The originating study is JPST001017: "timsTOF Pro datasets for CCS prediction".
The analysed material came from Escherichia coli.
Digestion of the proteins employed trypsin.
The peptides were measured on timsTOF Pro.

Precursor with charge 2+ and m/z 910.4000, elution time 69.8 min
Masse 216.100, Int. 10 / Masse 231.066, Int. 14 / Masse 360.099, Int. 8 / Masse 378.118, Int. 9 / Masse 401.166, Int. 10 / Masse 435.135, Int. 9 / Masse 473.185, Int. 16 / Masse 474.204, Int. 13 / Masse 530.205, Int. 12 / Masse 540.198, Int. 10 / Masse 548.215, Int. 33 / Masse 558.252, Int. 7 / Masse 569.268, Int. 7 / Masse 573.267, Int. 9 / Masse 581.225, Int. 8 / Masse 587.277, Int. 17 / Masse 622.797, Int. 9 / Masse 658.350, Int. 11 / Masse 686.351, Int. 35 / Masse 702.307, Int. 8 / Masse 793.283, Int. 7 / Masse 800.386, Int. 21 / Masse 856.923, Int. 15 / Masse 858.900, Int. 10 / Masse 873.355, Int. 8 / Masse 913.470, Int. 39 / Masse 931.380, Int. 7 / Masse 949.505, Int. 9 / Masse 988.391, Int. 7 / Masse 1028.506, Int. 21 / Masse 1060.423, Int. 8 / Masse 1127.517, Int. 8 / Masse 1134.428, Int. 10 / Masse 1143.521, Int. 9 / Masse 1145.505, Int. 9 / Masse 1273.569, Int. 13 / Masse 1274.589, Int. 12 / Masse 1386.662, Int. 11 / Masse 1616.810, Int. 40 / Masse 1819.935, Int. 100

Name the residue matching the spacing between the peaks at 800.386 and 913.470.
The spacing comes out at 113.084. That corresponds to leucine or isoleucine (L/I), residue mass 113.084.

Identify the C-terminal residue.
That is glutamate (E).

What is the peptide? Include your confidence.
#1 LVAGMDVNIDDEIGDDE - confident

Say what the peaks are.
378.118	y3
435.135	y4
548.215	y5
1134.428	y10
587.277	b6
686.351	b7
800.386	b8
913.470	b9
1028.506	b10
1143.521	b11
360.099	y3-18
530.205	y5-18
569.268	b6-18
658.350	a7
401.166	internal IGDD
473.185	internal IDDE